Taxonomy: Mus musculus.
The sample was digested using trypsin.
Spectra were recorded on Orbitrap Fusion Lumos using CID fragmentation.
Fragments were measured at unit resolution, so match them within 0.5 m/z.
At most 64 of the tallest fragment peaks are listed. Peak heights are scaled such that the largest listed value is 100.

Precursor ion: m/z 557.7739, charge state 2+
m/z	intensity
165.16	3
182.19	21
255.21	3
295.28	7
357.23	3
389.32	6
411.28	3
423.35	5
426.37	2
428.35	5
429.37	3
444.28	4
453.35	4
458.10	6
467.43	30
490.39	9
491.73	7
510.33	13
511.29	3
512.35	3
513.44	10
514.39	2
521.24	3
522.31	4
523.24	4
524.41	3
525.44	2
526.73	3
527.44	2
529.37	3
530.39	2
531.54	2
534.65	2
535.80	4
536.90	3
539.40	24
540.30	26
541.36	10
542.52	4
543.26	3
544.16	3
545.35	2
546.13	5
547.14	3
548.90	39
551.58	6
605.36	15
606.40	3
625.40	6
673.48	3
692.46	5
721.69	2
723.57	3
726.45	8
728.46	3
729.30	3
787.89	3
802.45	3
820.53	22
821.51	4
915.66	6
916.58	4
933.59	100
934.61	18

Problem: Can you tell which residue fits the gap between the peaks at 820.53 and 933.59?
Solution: Subtraction gives 113.06, which matches the residue mass of leucine or isoleucine (L/I) (113.08).

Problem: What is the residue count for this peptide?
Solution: It contains 9 residues.

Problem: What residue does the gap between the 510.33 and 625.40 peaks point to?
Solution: With a residue mass of 115.03, aspartate (D) matches the gap of 115.07.

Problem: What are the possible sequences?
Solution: FQLTDSQIY 99%

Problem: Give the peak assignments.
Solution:
y1: 182.19
y2: 295.28
y3: 423.35
y4: 510.33
y5: 625.40
y6: 726.45
b3: 389.32
b4: 490.39
b5: 605.36
b6: 692.46
b7: 820.53
b8: 933.59
b7-H2O: 802.45
b8-H2O: 915.66
prec-H2O++: 548.90
y4 iso1: 511.29
b5 iso1: 606.40
b8 iso1: 934.61

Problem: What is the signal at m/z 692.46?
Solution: The peak at m/z 692.46 is the ion b6, which here means the first 6 residues (FQLTDS), charge 1+.

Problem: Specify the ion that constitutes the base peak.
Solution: Ion b8 is the peak at m/z 933.59: the first 8 residues (FQLTDSQI), charge 1+.

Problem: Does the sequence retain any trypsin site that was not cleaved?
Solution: There are none.

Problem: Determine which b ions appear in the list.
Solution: b3, b4, b5, b6, b7 and b8.